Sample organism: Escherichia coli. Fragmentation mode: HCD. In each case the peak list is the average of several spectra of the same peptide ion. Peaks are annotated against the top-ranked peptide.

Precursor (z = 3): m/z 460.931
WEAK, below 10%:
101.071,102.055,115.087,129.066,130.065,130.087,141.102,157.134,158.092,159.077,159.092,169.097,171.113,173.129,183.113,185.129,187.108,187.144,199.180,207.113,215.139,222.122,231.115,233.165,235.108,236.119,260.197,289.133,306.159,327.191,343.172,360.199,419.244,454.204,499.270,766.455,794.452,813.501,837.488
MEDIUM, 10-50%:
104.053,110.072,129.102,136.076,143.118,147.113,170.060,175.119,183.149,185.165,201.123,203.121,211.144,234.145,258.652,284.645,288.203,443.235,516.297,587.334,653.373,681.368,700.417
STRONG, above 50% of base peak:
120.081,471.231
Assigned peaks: 175.12 y(1) +R, 306.16 y(2) +M, 419.24 y(3) +L, 516.30 y(4) +P, 258.65 y(4)++, 587.33 y(5) +A, 700.42 y(6) +L, 813.50 y(7) +L, 343.17 b(3) +RGE, 471.23 b(4) +Q, 236.12 b(4)++, 284.65 b(5)++ +P, 681.37 b(6) +L, 794.45 b(7) +L, 158.09 y(1)-NH3, 289.13 y(2)-NH3, 499.27 y(4)-NH3, 454.20 b(4)-NH3, 443.24 a(4), 653.37 a(6), 766.46 a(7), 141.10 int AP-CO, 157.13 int LA-CO, 169.10 int AP, 183.15 int PL-CO, 185.13 int LA, 211.14 int PL, 101.07 Q immonium, 102.06 E immonium, 104.05 M immonium
Proposed sequence: RGEQPLLAPLMR
Estimated confidence: very high, 99%
Mods: none
Chemical formula: C60H105N19O16S
Calculated monoisotopic mass: 1379.7707 Da
Share of listed intensity explained: 56%
Backbone bonds with an ion: 9 of 11
Stretches of unproven order: R1-E3